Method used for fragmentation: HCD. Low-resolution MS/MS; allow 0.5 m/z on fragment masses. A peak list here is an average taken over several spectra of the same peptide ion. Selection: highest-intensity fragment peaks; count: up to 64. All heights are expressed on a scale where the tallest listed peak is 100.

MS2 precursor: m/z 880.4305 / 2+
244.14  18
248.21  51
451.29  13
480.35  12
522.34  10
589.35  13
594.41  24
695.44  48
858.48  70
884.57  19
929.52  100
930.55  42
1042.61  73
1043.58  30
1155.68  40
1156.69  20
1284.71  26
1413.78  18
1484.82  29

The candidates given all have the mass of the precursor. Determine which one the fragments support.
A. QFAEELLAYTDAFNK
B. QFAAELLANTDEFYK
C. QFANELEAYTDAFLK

Best fit: A
The number of matched b and y ions is 9 for A, 2 for B and 2 for C.

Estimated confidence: 0.99
Peak annotations: 929.52: y8, 1042.61: y9, 858.48: y7, 248.21: a2, 695.44: y6, 930.55: y8 M+1, 1155.68: y10, 1043.58: y9 M+1, 1484.82: y13, 1284.71: y11, 594.41: y5, 1156.69: y10 M+1, 884.57: b8-H2O, 244.14: y2-NH3, 1413.78: y12